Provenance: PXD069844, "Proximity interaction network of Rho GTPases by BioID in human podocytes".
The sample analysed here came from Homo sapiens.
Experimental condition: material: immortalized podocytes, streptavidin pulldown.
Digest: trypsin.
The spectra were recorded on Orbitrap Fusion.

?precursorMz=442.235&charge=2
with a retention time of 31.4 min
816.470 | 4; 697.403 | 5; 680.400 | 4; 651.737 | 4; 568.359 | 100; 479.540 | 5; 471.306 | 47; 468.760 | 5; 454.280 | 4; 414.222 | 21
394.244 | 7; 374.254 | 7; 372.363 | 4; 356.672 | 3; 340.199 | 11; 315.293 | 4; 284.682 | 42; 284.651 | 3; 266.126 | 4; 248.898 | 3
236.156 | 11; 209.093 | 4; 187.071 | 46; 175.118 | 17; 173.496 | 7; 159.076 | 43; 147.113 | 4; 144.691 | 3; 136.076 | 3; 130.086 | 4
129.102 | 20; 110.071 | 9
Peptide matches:
* DAEPPAKR	near certain, 99%
Modified residues: none | Calculated mass: 882.4559 Da | Backbone bonds with an ion: 5 of 7 | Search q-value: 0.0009 | Protein: Ribosome biogenesis protein BRX1 homolog (BRIX1, Q8TDN6) | Position in protein: 25-32 | Observed mass: 882.455 Da | Residues whose order the peaks leave open: D1-A2, A6-K7
Fragment ions:
| m/z | ion |
|---|---|
| 159.076 | a2 |
| 175.118 | y1 |
| 187.071 | b2 |
| 236.156 | y4++ |
| 284.682 | y5++ |
| 340.199 | y6-H2O++ |
| 374.254 | y3 |
| 394.244 | internal PPAK |
| 454.280 | y4-NH3 |
| 471.306 | y4 |
| 568.359 | y5 |
| 697.403 | y6 |